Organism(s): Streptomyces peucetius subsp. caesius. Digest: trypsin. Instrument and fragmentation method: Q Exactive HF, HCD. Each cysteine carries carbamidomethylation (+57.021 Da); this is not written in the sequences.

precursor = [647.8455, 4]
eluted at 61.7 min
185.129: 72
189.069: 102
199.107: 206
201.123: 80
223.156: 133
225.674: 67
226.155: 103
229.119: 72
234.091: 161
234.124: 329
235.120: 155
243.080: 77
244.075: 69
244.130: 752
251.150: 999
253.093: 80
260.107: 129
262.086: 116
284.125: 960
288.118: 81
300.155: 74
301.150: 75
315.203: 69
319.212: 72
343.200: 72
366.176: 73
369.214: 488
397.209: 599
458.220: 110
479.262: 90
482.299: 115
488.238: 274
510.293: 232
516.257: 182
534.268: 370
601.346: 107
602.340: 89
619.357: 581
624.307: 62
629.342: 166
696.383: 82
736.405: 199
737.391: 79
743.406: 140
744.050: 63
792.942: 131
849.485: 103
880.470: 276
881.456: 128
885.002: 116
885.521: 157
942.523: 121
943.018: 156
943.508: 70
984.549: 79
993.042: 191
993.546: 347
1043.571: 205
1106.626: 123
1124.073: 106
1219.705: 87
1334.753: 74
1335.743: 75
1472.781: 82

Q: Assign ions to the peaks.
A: 488.238 (y_4+); 743.406 (y_6+ +RV); 880.470 (y_7+ +H); 993.546 (y_8+ +L); 1106.626 (y_9+ +L); 1219.705 (y_10+ +L); 1334.753 (y_11+ +D); 736.405 (y_12++ +H); 792.942 (y_13++ +L); 849.485 (y_14++ +L); 885.002 (y_15++ +A); 942.523 (y_16++ +D); 993.042 (y_17++ +T); 1043.571 (y_18++ +T); 244.130 (b_3+ +SGV); 343.200 (b_4+ +V); 601.346 (y_10-H2O++); 984.549 (y_17-NH3++); 315.203 (a_4+); 288.118 (int. TDA); 300.155 (int. DAL); 366.176 (int. LHD); 479.262 (int. LLHD); 943.018 (y_16++ isotope)

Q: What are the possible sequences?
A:
1) SGVVCTTDALLHDLLLHRVPKDE (confidence 99%)

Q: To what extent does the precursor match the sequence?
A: The m/z should be 647.8430 in theory, so the error is +3.9 ppm.